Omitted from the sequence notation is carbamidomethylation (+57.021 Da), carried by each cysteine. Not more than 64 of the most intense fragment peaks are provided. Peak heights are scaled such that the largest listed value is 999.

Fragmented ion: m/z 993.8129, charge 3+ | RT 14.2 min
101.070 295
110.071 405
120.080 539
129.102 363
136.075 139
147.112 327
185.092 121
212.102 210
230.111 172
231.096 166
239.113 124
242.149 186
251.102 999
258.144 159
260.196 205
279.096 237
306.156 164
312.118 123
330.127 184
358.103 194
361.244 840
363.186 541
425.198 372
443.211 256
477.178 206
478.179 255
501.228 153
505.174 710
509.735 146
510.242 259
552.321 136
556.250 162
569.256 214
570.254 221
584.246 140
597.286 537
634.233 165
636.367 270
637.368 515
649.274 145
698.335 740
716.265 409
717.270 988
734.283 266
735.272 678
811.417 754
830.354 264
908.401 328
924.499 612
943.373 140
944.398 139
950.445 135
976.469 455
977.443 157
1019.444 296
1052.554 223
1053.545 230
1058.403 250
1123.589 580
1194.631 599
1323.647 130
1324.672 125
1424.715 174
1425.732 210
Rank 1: DYPAHTEEDKQIQTEAAQLLTSFSEK
Probability correct: 0.99
Formula: C129H199N33O48; Calculated monoisotopic mass: 2978.4145 Da; Error: +0.8 ppm; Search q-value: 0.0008
Peak assignments: 101.070 = Imm-Q; 110.071 = Imm-H; 120.080 = Imm-F; 129.102 = y1-18; 136.075 = Imm-Y; 147.112 = y1; 212.102 = int. QT-18; 230.111 = int. QT; 231.096 = int. TE; 239.113 = int. HT; 242.149 = int. QI; 251.102 = a2; 258.144 = y2-18; 279.096 = b2; 306.156 = int. PAH; 363.186 = y3; 501.228 = int. EDKQ; 556.250 = a5; 584.246 = b5; 597.286 = y5; 649.274 = b11-17^2+; 698.335 = y6; 811.417 = y7; 924.499 = y8; 943.373 = b8; 1019.444 = b18-18^2+; 1052.554 = y9; 1058.403 = b9; 1123.589 = y10; 1194.631 = y11; 1424.715 = y13

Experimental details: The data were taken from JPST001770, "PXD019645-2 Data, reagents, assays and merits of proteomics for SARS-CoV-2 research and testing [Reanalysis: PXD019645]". Proteins were digested with trypsin. Run on Orbitrap Fusion Lumos.